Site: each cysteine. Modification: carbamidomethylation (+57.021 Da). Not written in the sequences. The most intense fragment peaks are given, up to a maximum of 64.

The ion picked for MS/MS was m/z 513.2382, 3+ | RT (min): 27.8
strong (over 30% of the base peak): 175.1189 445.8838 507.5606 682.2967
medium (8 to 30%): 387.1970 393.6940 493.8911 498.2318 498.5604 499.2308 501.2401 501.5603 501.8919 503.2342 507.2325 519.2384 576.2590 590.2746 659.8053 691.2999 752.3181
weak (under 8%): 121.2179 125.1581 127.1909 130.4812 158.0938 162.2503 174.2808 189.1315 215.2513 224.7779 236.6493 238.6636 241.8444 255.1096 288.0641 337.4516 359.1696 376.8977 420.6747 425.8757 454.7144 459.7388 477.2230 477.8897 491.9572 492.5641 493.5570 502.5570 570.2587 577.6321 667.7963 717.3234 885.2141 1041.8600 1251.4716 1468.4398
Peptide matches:
- SDRYTERENPDR (99%)
Precursor error: +0.7 ppm | Share of listed intensity explained: 63% | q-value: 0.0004 | Protein: Pre-mRNA-splicing factor cwf28 (cwf28, O43031) | Protein positions: 362-373 | Species: Schizosaccharomyces pombe | Order taken from the database: S1-D2, Y4-E6, P10-D11
Annotation:
ion	m/z
y1-NH3+	158.0938
y1+	175.1189
b3+	359.1696
y3+	387.1970
y6++	393.6940
y10+++	445.8838
b7++	454.7144
y4+	501.2401
precursor-H2O+++	507.2325
precursor-NH3+++	507.5606
b8++	519.2384
b9++	576.2590
y9++	590.2746
y10-NH3++	659.8053
b11++	682.2967
y11-NH3++	717.3234
b6+	752.3181

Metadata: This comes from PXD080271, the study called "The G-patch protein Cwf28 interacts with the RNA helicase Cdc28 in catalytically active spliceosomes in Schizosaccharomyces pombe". The sample derives from Schizosaccharomyces pombe. Experimental condition: strain: h- cwf28-TAP::KanMX4; genotype: Cwf28 C-terminally TAP-tagged; material: tandem affinity purification eluate from cells; treatment: bait: Cwf28-TAP; medium: YE + 5S, 32 °C; extract: tandem affinity purification, tryptic digest. Protease for the digest: trypsin. Instrument: LTQ Orbitrap Elite, HCD.